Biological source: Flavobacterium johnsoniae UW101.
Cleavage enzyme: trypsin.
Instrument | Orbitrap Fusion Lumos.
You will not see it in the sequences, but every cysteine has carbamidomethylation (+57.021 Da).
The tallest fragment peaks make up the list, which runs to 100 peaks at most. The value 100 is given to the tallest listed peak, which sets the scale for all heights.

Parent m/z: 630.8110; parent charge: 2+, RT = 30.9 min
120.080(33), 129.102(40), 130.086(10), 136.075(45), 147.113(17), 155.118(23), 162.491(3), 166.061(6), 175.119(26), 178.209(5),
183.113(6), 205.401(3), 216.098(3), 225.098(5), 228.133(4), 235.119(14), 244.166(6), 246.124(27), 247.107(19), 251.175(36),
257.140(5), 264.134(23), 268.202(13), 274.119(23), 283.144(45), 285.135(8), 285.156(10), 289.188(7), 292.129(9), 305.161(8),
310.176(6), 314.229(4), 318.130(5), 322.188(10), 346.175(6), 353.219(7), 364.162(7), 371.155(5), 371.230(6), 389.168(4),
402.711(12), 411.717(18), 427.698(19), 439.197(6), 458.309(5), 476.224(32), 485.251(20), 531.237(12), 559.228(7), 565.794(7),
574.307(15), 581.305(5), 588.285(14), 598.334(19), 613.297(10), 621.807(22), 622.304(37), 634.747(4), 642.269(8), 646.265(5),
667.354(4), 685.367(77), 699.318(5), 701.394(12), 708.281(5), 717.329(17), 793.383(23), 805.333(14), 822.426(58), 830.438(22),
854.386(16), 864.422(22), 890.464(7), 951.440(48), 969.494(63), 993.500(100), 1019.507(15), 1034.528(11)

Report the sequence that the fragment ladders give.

Taking the precursor at m/z 630.8110 with its charge of 2+, we get a neutral mass of 1259.607 Da.

From the C-terminus, the y series, with water plus one proton (19.018) as its origin:
y1 175.119: +156.101 = R
y2 322.188: +147.069 = F
y3 485.251: +163.063 = Y
y4 598.334: +113.083 = L/I
y5 685.367: +87.033 = S
y6 822.426: +137.059 = H
y7 969.494: +147.068 = F
Intact peptide (MH+) less the final y ion: 291.12 = maybe Q + Y; order not shown

b ions, from the N-terminus, starting at a proton (1.007):
b2 292.129: +291.122 = maybe Q + Y; order not shown
b3 439.197: +147.068 = F

What the steps support is {291.122}FHSLYFR; they leave the rest open. Mass does not tell L from I, so L stands for either.

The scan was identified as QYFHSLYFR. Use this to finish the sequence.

The gap of 291.122 is QY, calculated 291.122.
The peptide's calculated mass is 1259.609 Da.

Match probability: 99%
Peak labels: 120.080 is imm F, 136.075 is imm Y, 175.119 is y1, 264.134 is a2, 274.119 is b2-18, 292.129 is b2, 305.161 is y2-17, 322.188 is y2, 402.711 is y6-18^2, 411.717 is y6^2, 439.197 is b3, 485.251 is y3, 559.228 is b4-17, 581.305 is y4-17, 598.334 is y4, 621.807 is precursor-18^2, 622.304 is precursor-17^2, 646.265 is b5-17, 667.354 is y5-18, 685.367 is y5, 822.426 is y6, 969.494 is y7
Likely co-fragmented peptide: LKELEDMIAAK (2+), giving 147.113 is y1, 289.188 is y3, 371.230 is b3, 890.464 is y8, 1019.507 is y9